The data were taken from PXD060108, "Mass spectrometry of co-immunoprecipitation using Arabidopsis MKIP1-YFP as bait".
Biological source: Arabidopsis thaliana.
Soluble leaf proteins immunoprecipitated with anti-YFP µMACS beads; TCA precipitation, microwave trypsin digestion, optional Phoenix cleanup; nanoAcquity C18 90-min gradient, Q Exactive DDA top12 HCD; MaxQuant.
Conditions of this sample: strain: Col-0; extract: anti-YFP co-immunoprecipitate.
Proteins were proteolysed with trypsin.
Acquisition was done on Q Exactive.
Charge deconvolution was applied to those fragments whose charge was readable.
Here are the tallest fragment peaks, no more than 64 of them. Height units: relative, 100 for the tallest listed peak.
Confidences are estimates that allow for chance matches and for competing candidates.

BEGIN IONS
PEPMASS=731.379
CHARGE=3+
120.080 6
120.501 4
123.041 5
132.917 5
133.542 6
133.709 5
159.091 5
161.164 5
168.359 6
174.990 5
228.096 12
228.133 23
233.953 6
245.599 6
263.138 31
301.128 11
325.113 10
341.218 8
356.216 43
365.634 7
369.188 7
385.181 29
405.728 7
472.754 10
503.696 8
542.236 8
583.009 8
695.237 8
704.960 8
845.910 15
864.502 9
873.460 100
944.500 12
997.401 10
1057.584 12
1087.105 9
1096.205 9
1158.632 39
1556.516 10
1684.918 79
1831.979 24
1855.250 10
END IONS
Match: DGTSFWNLLTIAPIKDESGK
Posterior probability: 90%
Modifications: none | Elemental formula: C99H154N24O32 | Share of listed intensity explained: 52% | Cleavages seen: 6 of 19 | Precursor neutral mass: 2191.115 Da
Marked peaks:
y8 873.460
y9 944.500
y9(2+) 472.754
y10 1057.584
y11 1158.632
y15 1684.918
y16 1831.979
int. NL 228.133
int. WN 301.128
int. NLL 341.218
immonium F 120.080
immonium W 159.091